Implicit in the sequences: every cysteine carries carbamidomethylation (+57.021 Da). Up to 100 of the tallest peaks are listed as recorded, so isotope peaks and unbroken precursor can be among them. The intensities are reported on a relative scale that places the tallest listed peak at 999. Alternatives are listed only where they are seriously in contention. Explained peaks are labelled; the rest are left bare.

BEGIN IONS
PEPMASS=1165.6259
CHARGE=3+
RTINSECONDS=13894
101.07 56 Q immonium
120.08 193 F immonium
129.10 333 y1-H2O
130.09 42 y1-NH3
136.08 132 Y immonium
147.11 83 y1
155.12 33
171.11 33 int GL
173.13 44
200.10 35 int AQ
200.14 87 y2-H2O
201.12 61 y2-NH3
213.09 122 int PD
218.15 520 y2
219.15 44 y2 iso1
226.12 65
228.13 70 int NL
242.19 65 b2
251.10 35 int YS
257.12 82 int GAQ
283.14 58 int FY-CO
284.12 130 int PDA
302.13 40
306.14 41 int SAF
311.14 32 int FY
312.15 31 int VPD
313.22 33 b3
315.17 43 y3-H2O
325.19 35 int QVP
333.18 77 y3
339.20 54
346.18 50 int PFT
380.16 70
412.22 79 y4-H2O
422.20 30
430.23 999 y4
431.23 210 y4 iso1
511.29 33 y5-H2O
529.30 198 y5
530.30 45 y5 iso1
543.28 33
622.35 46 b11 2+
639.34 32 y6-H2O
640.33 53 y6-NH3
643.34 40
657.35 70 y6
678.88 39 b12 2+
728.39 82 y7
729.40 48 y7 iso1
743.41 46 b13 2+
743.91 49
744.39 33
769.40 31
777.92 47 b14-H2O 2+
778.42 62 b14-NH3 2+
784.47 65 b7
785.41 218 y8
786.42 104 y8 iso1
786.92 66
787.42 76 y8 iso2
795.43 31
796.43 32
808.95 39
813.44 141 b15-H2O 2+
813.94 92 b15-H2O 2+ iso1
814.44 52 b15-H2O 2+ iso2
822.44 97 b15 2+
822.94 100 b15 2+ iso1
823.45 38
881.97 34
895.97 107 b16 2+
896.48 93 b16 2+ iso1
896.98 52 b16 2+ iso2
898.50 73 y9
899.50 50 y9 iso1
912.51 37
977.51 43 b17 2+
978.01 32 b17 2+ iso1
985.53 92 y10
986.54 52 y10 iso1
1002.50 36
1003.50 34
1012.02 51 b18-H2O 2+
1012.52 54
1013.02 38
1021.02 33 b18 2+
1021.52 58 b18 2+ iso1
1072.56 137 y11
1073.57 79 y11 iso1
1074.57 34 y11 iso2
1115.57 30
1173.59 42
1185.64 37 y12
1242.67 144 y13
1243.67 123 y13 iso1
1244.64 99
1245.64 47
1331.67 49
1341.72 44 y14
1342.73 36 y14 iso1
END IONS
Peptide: LKASLDRPFTNLESAFYSIVGLSSLGAQVPDAK (99%)
PTMs: none
Elemental formula: C158H252N40O49
Calculated monoisotopic mass: 3493.8457 Da
Precursor error: +2.9 ppm
Intensity explained: 85%
Cleavages seen: 24 of 32
Residues the ladder does not order: L1-K2, S4-R7, P8-N11, S14-A15

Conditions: Sample organism: Homo sapiens. Experimental condition: material: fibroblast cells; treatment: interleukin 1-beta; extract: nuclear protein fraction; method: data-dependent LC-MS/MS, Q Exactive, label-free. The peptides come from proteins digested with trypsin. Fragmentation used: HCD.